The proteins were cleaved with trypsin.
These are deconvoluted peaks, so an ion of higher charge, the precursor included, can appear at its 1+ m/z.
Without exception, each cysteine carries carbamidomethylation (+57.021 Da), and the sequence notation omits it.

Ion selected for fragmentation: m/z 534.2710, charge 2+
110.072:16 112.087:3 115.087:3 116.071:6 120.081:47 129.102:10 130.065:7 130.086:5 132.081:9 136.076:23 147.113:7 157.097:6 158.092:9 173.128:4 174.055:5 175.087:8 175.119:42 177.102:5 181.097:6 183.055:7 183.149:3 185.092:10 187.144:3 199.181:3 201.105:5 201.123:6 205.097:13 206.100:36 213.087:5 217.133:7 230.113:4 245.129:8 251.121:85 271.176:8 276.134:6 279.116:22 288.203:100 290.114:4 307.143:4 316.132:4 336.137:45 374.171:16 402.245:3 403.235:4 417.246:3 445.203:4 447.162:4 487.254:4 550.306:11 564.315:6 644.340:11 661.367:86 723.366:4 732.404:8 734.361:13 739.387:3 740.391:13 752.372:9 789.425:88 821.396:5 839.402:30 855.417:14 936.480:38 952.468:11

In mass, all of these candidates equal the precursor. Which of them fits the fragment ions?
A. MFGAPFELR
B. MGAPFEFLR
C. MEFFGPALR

A

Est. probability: 99%
Matched peaks: imm. R-NH3 (112.09), imm. F (120.08), y1-NH3 (158.09), y1 (175.12), int(FG-CO) (177.10), int(FG) (205.10), int(PF-CO) (217.13), int(PF) (245.13), a2 (251.12), y2-NH3 (271.18), int(FGA) (276.13), b2 (279.12), y2 (288.20), b3 (336.14), int(PFE) (374.17), y3 (417.25), int(PFEL) (487.25), y4 (564.32), y5-NH3 (644.34), y5 (661.37), y6 (732.40), y7 (789.43)